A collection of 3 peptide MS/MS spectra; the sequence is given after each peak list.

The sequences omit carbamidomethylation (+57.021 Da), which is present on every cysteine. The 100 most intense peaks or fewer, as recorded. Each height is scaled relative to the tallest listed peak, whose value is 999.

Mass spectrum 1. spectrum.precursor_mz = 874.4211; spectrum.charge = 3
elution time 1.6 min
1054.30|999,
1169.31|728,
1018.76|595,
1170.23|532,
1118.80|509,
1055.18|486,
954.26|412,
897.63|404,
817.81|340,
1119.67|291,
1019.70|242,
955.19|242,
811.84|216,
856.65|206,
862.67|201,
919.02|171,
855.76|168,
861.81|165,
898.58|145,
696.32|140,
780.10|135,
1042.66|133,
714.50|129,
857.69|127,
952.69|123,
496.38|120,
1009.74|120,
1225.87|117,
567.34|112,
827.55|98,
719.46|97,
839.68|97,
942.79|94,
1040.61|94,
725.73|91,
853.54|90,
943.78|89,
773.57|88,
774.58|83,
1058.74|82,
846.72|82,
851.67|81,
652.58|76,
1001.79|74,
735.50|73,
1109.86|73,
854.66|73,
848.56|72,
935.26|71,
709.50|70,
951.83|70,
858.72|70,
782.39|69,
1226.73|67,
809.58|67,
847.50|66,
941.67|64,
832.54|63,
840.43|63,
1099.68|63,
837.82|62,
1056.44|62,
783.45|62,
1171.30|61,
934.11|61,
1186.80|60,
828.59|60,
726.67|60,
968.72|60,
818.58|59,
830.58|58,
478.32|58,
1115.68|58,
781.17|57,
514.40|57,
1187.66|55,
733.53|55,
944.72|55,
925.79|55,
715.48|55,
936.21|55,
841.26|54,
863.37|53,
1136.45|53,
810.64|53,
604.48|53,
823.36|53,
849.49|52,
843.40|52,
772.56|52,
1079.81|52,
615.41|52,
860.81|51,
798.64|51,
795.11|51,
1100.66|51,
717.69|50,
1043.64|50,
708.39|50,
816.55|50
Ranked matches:
- GLLTEAELDDIFSVENLM(ox)HPAYK	90%
Interpreted peaks: 478.32 [y4], 615.41 [y5], 1118.80 [y9], 954.26 [y16++], 1018.76 [y17++], 1054.30 [y18++], 1169.31 [y20++], 817.81 [y21+++], 855.76 [y22+++], 514.40 [b5], 714.50 [b7], 827.55 [b8], 496.38 [b5-H2O], 567.34 [b6-H2O], 715.48 [b7 iso1], 828.59 [b8 iso1], 1119.67 [y9 iso1]

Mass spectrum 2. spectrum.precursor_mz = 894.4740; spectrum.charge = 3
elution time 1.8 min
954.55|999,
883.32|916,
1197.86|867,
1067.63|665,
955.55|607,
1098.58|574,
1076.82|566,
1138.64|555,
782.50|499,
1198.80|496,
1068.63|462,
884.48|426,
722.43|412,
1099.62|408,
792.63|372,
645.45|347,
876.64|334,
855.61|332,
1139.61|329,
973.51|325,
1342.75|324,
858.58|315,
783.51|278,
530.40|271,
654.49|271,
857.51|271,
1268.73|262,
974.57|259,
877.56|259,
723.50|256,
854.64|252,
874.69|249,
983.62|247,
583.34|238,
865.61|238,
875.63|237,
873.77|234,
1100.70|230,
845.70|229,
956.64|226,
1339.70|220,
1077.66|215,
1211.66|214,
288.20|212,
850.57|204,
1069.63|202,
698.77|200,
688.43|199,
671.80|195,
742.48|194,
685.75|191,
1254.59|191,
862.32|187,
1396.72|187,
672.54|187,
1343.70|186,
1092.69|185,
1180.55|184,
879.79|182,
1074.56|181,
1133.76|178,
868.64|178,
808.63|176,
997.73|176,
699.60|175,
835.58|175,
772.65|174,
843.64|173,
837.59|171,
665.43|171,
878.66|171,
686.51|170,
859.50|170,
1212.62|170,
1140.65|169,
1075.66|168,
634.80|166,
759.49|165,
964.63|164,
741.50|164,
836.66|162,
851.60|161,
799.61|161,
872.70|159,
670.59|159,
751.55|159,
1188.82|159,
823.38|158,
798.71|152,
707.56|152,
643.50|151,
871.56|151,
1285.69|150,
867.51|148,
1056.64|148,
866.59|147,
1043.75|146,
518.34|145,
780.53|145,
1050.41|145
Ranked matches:
- RLEAIASLEDLGAGFALATHDLEIR	99%
Interpreted peaks: 288.20 [y2], 530.40 [y4], 645.45 [y5], 782.50 [y6], 883.32 [y7], 954.55 [y8], 1067.63 [y9], 1138.64 [y10], 1285.69 [y11], 643.50 [y11++], 1342.75 [y12], 707.56 [y13++], 792.63 [y15++], 583.34 [b5], 654.49 [b6], 741.50 [b7], 854.64 [b8], 983.62 [b9], 1098.58 [b10], 1211.66 [b11], 1268.73 [b12], 634.80 [b12++], 1339.70 [b13], 670.59 [b13++], 772.65 [b15++], 1076.82 [b21++], 1197.86 [b23++], 855.61 [b17-H2O++], 1188.82 [b23-H2O++], 1396.72 [b14 or y13-NH3], 783.51 [y6 iso1], 884.48 [y7 iso1], 955.55 [y8 iso1], 1068.63 [y9 iso1], 1099.62 [b10 iso1], 1139.61 [y10 iso1], 1212.62 [b11 iso1], 1343.70 [y12 iso1]

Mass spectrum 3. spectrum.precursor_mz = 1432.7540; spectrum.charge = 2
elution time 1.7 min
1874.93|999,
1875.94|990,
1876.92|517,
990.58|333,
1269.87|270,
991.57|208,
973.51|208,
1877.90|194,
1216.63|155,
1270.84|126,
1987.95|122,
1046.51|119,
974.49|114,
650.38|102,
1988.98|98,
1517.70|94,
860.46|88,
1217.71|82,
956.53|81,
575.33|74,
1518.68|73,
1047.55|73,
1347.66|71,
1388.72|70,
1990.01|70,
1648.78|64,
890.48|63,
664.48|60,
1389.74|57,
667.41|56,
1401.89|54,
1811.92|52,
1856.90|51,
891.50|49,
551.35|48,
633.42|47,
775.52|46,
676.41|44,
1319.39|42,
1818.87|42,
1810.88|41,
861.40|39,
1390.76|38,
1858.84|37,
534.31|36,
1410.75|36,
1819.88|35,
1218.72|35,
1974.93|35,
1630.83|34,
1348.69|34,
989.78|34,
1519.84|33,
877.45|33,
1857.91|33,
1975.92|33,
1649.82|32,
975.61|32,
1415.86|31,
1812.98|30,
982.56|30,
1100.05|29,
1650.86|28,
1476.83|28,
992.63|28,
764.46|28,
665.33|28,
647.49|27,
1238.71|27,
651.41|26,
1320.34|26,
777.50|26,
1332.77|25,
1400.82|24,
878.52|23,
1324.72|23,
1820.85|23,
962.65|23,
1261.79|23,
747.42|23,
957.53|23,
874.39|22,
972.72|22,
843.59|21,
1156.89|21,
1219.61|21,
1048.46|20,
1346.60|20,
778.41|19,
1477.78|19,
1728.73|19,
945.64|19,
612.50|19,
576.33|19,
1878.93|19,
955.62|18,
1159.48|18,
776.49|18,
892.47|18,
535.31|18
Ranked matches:
- LNVPENPIIPFIEGDGIGVDVTPAM(ox)LK	99%
Interpreted peaks: 575.33 [y5], 676.41 [y6], 775.52 [y7], 890.48 [y8], 1046.51 [y10], 1388.72 [y14], 1517.70 [y15], 1874.93 [y18], 1987.95 [y19], 1269.87 [y24++], 667.41 [b6], 764.46 [b7], 877.45 [b8], 990.58 [b9], 1347.66 [b12], 1476.83 [b13], 1648.78 [b15], 1818.87 [b17], 1974.93 [b19], 1856.90 [y18-H2O], 650.38 [b6-NH3], 747.42 [b7-NH3], 860.46 [b8-NH3], 973.51 [b9-NH3], 1216.63 [y12 or b11-H2O], 576.33 [y5 iso1], 651.41 [b6-NH3 iso1], 776.49 [y7 iso1], 861.40 [b8-NH3 iso1], 878.52 [b8 iso1], 974.49 [b9-NH3 iso1], 991.57 [b9 iso1], 1047.55 [y10 iso1], 1348.69 [b12 iso1], 1389.74 [y14 iso1], 1477.78 [b13 iso1], 1518.68 [y15 iso1], 1649.82 [b15 iso1], 1819.88 [b17 iso1], 1975.92 [b19 iso1], 1988.98 [y19 iso1]

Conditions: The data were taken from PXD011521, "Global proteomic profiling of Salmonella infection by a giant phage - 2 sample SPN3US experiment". Cleaved with trypsin. Acquisition instrument: LTQ Orbitrap Velos. Fragments were measured at unit resolution, so match them within 0.5 m/z.